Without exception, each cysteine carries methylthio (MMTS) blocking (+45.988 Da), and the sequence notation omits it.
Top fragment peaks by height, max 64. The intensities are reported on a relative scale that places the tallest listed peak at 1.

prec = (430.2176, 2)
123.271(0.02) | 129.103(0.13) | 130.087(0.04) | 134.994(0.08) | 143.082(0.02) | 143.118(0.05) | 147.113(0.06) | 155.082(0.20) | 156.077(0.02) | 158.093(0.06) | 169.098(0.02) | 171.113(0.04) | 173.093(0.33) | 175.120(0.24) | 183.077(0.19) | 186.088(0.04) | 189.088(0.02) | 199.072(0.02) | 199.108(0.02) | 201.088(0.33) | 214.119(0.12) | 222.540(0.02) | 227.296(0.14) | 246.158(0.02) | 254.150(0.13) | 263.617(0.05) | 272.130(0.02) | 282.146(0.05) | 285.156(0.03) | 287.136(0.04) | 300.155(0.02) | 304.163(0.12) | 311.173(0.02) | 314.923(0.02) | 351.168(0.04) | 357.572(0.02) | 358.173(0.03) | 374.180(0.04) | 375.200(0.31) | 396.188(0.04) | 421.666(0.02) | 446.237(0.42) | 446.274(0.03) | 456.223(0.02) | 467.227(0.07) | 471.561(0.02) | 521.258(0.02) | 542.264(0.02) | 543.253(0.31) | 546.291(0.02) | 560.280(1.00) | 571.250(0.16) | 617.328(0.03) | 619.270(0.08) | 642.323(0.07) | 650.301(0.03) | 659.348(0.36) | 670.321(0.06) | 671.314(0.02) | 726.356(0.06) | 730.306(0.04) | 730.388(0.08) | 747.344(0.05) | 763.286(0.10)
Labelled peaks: 175.120 (y1), 304.163 (y2), 375.200 (y3), 446.237 (y4), 560.280 (y5), 659.348 (y6), 730.388 (y7), 201.088 (b2), 300.155 (b3), 158.093 (y1-NH3), 287.136 (y2-NH3), 358.173 (y3-NH3), 542.264 (y5-H2O), 543.253 (y5-NH3), 272.130 (y5-NH3++), 642.323 (y6-NH3), 183.077 (b2-H2O), 282.146 (b3-H2O), 396.188 (b4-H2O), 467.227 (b5-H2O), 173.093 (a2), 143.082 (int. AA), 143.118 (int. AV-CO), 171.113 (int. AV), 186.088 (int. NA), 214.119 (int. VN), 285.156 (int. AVN)
Suggested sequence: EAVNAAER 99%
Mods: none
Explained intensity: 70%
Cleavages seen: 7 of 7
Precursor neutral mass: 858.421 Da

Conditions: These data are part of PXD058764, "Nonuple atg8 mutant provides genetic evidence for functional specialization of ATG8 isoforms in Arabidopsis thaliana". Derived from Arabidopsis thaliana. Seedlings in ½ MS or nitrogen-free ½ MS overnight, 50 µM biotin 1 h; streptavidin pull-down, on-bead trypsin digestion; nanoLC C18 120 min gradient, Orbitrap Exploris 480 DDA with FAIMS (CV −45/−60/−75 V). Recorded for this sample: strain: Col-0; material: seedlings, 7-day-old; extract: streptavidin pull-down of biotinylated proteins, on-bead trypsin digest. Digestion: trypsin. Tandem mass spectra were obtained on Orbitrap Exploris 480 by means of HCD fragmentation.